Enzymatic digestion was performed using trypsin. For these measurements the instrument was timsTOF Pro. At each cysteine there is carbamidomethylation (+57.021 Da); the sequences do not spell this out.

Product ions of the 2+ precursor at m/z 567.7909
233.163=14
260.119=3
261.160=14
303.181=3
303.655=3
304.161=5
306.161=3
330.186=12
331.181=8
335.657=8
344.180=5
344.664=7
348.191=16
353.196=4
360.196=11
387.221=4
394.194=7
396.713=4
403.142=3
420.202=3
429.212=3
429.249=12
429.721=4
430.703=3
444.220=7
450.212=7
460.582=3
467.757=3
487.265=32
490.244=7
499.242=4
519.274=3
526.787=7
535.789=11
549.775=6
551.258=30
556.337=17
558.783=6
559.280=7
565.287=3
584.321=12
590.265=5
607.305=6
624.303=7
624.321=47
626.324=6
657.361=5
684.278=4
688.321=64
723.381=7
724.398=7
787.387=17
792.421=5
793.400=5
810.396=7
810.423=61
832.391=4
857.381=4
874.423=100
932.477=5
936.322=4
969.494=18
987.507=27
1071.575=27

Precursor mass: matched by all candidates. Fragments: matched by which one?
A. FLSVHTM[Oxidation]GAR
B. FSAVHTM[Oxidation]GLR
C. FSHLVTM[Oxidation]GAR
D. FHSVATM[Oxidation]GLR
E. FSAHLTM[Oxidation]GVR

A (FLSVHTM[Oxidation]GAR).

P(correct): 99%
What each peak is: a2 (233.163) | b2 (261.160) | y3 (303.181) | b3-H2O (330.186) | y6-H2O²⁺ (335.657) | y6²⁺ (344.664) | b3 (348.191) | y7²⁺ (394.194) | b4-H2O (429.249) | y4 (450.212) | y5-CH4SO (487.265) | parent-CH4SO²⁺ (535.789) | y5 (551.258) | parent-H2O²⁺ (558.783) | parent-NH3²⁺ (559.280) | b5 (584.321) | y6-CH4SO (624.321) | y6 (688.321) | y7 (787.387) | y8-CH4SO (810.423) | b7 (832.391) | y8-NH3 (857.381) | y8 (874.423) | y9-H2O (969.494) | y9 (987.507)